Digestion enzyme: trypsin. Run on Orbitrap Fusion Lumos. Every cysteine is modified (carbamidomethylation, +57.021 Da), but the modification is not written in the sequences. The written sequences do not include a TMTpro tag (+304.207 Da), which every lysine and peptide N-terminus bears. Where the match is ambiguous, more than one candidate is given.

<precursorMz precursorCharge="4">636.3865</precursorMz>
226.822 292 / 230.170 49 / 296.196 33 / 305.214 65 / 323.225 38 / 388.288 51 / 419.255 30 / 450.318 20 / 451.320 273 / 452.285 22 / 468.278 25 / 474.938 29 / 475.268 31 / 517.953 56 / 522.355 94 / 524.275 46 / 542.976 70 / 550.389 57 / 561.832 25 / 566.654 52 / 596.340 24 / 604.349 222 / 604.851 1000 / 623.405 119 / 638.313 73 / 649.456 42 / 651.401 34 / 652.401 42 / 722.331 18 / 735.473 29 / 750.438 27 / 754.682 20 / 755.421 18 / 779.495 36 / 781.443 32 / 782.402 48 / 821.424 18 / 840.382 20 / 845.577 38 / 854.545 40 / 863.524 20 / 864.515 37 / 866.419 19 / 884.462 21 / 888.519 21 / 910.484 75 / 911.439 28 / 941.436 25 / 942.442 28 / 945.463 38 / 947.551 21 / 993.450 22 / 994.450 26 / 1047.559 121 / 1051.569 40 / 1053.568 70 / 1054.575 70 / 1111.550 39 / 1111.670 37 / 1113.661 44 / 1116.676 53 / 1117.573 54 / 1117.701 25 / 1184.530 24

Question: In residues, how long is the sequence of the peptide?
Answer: Its length is 14 residues.

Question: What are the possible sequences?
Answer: YLAEEHFKAPVVVK
Confidence in the match: 99%

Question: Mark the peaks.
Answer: 296.196 is int PVV, 305.214 is cleaved tag, 451.320 is y1, 468.278 is b1, 524.275 is b6^2+, 542.976 is b8^3+, 550.389 is y2, 566.654 is b9^3+, 649.456 is y3, 652.401 is b3, 781.443 is b4, 845.577 is y5, 910.484 is b5